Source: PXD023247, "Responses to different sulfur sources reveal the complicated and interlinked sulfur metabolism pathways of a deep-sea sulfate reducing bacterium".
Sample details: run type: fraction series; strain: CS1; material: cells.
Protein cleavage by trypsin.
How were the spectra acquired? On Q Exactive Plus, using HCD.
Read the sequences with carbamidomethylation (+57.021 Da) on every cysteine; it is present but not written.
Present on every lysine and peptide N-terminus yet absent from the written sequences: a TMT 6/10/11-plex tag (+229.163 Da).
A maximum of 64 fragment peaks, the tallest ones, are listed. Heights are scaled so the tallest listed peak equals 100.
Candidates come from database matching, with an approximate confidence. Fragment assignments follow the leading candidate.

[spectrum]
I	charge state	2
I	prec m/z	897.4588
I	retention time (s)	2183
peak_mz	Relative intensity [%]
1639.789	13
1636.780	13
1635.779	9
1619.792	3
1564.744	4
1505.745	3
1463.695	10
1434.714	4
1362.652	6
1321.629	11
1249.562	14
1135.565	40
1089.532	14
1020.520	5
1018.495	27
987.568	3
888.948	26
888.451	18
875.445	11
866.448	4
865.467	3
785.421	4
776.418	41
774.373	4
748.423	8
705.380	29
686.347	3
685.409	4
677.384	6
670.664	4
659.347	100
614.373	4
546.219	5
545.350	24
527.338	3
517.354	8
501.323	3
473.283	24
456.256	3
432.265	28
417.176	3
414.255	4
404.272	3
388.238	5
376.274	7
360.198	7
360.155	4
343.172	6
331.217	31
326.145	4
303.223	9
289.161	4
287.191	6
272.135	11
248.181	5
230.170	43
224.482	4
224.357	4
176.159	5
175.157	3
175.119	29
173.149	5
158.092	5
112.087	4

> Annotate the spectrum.
175.119 -> y1 +R, 289.161 -> y2 +N, 360.198 -> y3 +A, 473.283 -> y4 +I, 659.347 -> y6 +GE, 774.373 -> y7 +D, 1018.495 -> y9 +PF, 1089.532 -> y10 +A, 1249.562 -> y11 +C, 1362.652 -> y12 +L, 1463.695 -> y13 +T, 331.217 -> b1 +T, 432.265 -> b2 +T, 545.350 -> b3 +L, 705.380 -> b4 +C, 776.418 -> b5 +A, 1135.565 -> b8 +PFD, 1321.629 -> b10 +GE, 1434.714 -> b11 +I, 1505.745 -> b12 +A, 1619.792 -> b13 +N, 158.092 -> y1-NH3, 272.135 -> y2-NH3, 343.172 -> y3-NH3, 456.256 -> y4-NH3, 414.255 -> b2-H2O, 527.338 -> b3-H2O, 303.223 -> a1, 404.272 -> a2, 517.354 -> a3, 677.384 -> a4, 748.423 -> a5, 888.451 -> precursor-H2O++, 888.948 -> precursor-NH3++, 360.155 -> PFD internal, 417.176 -> PFDG internal, 546.219 -> PFDGE internal, 112.087 -> immonium R-NH3, 230.170 -> intact tag

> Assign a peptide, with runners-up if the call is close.
TTLCAPFDGEIANR
Probability: 99%

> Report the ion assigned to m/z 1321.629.
What appears at m/z 1321.629 is b10, namely the first 10 residues (TTLCAPFDGE), charge 1+.

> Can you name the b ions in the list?
b1, b2, b3, b4, b5, b8, b10, b11, b12 and b13.

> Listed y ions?
y1, y2, y3, y4, y6, y7, y9, y10, y11, y12 and y13.